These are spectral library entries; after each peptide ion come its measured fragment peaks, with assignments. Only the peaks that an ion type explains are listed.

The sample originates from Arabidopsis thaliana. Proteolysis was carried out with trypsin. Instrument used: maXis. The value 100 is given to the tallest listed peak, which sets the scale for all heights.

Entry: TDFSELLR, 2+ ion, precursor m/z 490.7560
617.362 = 100% [y(5)]
764.427 = 68% [y(6)]
401.288 = 45% [y(3)]
530.330 = 28% [y(4)]
330.168 = 21% [internal SEL]
879.459 = 18% [y(7)]
271.175 = 17% [y(2)-NH3]
384.254 = 13% [y(3)-NH3]
364.148 = 11% [b(3)]
346.136 = 11% [b(3)-H2O]
217.080 = 8% [b(2)]
747.410 = 8% [y(6)-NH3]
350.137 = 8% [internal DFS]
332.123 = 7% [internal DFS-H2O]
288.206 = 7% [y(2)]
Confidence: 99%

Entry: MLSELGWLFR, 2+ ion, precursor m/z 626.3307
1007.529 = 100% [y(8)]
791.457 = 80% [y(6)]
678.375 = 69% [y(5)]
217.136 = 53% [a(2)]
330.166 = 28% [internal LSE]
322.192 = 27% [y(2)]
245.134 = 20% [b(2)]
261.163 = 19% [internal LF]
300.157 = 13% [internal ELG]
1120.629 = 12% [y(9)]
217.081 = 11% [internal SE]
305.158 = 10% [y(2)-NH3]
621.354 = 8% [y(4)]
Confidence: 99%